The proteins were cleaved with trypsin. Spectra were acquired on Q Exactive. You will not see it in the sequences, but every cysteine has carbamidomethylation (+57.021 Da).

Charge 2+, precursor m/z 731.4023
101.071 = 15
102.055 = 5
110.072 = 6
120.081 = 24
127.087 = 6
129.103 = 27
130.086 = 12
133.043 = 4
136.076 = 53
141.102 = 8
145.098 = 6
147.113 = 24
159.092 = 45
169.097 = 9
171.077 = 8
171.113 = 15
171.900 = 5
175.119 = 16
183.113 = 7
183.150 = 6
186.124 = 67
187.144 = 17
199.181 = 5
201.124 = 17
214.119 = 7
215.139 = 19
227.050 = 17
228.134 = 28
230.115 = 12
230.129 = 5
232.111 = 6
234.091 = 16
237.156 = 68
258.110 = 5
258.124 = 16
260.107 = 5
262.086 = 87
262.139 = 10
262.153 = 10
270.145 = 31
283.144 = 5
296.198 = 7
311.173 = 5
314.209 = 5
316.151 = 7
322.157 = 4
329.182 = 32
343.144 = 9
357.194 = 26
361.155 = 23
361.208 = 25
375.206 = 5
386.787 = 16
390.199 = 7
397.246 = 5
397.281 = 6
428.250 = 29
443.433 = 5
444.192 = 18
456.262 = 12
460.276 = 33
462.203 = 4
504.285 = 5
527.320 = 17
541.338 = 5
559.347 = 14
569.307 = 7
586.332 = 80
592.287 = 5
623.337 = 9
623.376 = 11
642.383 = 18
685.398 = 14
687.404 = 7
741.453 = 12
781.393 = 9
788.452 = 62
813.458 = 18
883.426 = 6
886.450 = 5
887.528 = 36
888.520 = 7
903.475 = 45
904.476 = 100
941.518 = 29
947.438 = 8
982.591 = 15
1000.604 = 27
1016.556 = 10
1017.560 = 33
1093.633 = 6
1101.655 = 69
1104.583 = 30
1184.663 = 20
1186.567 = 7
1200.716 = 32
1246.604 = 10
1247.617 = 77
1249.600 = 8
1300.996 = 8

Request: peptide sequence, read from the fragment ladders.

The precursor, m/z 731.4023 with charge state 2+, has neutral mass 1460.790 Da.

Reading the y ions from the C-terminus, with water plus a proton (19.018) as the start:
y1 147.113: +128.095 = K
y2 262.139: +115.026 = D
y3 361.208: +99.069 = V
y4 460.276: +99.068 = V
y5 559.347: +99.071 = V
y6 687.404: +128.057 = Q
y7 788.452: +101.048 = T
y8 887.528: +99.076 = V
y9 1000.604: +113.076 = L/I
y10 1101.655: +101.051 = T
y11 1200.716: +99.061 = V
From the last y ion to the intact peptide (MH+): 261.08 = maybe C(+57.02) + T, or M(+15.99) + N; order not shown

b ladder as read from the N-terminus, with a proton (1.007) as the base:
b2 262.086: +261.079 = maybe C(+57.02) + T, or M(+15.99) + N; order not shown
b3 361.155: +99.069 = V
b4 462.203: +101.048 = T

So far the sequence reads [gap 261.079]VTLVTQVVVDK, with masses in place of the unread parts. Leu and Ile weigh the same, so both are written L.

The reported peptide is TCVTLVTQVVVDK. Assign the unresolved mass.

261.079 Da is TC(cam), whose residues add up to 261.078.
Peptide mass: 1460.791 Da (calculated).

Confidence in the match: 99%
Assigned peaks:
ion	m/z
imm. Q	101.071
y1-18	129.103
y1-17	130.086
imm. C(cam)	133.043
y1	147.113
a2	234.091
b2	262.086
y2	262.139
VTL-18 internal	296.198
VTQ-18 internal	311.173
VTL internal	314.209
VTQ internal	329.182
b3-18	343.144
b3	361.155
y3	361.208
VTQV internal	428.250
b4-18	444.192
y4	460.276
b4	462.203
y5-18	541.338
y5	559.347
y6	687.404
y7	788.452
y8	887.528
y9-18	982.591
y9	1000.604
y10	1101.655
y11	1200.716
Another precursor seems to contribute: NVDDLPTLMQSAR (2+, m/z 730.37): y1 175.119, b2 214.119, y5 592.287, y8 903.475, y9 1016.556, y11 1246.604